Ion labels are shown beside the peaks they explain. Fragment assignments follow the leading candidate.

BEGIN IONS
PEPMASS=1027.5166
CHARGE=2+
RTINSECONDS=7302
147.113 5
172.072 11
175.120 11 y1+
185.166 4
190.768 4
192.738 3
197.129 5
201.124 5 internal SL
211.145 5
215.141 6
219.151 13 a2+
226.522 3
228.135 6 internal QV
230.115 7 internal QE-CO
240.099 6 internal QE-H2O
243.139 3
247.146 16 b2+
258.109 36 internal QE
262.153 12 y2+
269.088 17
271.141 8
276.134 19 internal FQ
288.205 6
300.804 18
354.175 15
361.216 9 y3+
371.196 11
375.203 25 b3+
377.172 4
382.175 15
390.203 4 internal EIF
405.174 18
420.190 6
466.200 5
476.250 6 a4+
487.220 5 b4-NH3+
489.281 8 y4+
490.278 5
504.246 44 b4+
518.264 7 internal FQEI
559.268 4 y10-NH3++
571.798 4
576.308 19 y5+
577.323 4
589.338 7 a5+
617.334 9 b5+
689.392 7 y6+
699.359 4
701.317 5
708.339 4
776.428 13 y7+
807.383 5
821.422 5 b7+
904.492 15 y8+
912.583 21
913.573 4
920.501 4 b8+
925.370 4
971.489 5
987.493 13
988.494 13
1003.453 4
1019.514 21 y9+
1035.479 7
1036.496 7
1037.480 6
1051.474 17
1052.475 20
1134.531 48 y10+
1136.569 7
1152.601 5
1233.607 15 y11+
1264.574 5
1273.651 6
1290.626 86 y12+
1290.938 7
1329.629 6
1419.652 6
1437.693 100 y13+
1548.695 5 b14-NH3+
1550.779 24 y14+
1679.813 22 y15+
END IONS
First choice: VFQEIFGVDDQSLSQVSR
Estimated probability: 99%
Alternatives: none in contention
Modified residues: none; Formula: C90H140N24O31; Mass error: +3.4 ppm; Bond coverage: 16 of 17; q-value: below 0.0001; Measured neutral mass: 2053.019 Da; Stretches of unproven order: V1-F2

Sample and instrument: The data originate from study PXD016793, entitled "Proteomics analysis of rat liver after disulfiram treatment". Organism: Rattus norvegicus. Recorded for this sample: strain: Sprague-Dawley; material: liver; treatment: none (standard diet alone); dose: 0 mg/kg body weight; medium: standard diet; time: 12 weeks. The protease here was trypsin. Instrument: Q Exactive (fragmentation by HCD).